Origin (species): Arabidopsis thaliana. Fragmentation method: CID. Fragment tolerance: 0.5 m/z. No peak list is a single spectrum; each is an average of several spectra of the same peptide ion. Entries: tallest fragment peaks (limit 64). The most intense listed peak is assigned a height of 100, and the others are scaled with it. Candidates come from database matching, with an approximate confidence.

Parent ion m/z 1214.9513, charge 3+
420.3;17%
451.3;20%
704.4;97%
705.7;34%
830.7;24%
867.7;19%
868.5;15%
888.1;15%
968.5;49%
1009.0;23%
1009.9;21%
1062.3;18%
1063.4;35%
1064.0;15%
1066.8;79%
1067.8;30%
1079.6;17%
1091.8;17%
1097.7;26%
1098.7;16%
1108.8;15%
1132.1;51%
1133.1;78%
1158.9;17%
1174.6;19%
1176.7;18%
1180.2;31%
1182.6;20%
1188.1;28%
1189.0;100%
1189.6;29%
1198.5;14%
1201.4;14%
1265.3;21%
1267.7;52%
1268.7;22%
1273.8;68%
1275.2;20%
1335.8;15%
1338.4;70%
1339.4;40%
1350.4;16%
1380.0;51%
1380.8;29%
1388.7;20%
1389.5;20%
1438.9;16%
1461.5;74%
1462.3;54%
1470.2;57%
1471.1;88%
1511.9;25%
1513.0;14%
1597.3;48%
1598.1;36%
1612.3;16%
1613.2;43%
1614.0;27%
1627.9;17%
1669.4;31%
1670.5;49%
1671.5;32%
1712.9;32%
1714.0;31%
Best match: (+304.21)-N(+0.98)NAIVC(+57.02)NIGHFDNEIDMLGLETYPGVK(+304.21) [55%] / (+304.21)-NNAIVC(+57.02)N(+0.98)IGHFDNEIDMLGLETYPGVK(+304.21) [20%] / (+304.21)-NN(+0.98)AIVC(+57.02)NIGHFDNEIDMLGLETYPGVK(+304.21) [15%] / (+304.21)-NNAIVC(+57.02)NIGHFDN(+0.98)EIDMLGLETYPGVK(+304.21) [5%]
These differ only in where the modification sits.
What each peak is (first sequence): 420.3 b1, 451.3 y1, 704.4 y4, 830.7 b12^2+, 867.7 y5, 888.1 b13^2+, 968.5 y6, 1009.0 b15^2+, 1066.8 b16^2+, 1079.6 y7-18, 1097.7 y7, 1098.7 y7 iso1, 1132.1 b17^2+, 1182.6 y18-18^2+, 1189.0 b18^2+, 1267.7 y9, 1268.7 y9 iso1, 1273.8 b20^2+, 1338.4 b21^2+, 1388.7 b22^2+, 1470.2 b23^2+, 1511.9 y11, 1513.0 y11 iso1, 1612.3 y26^2+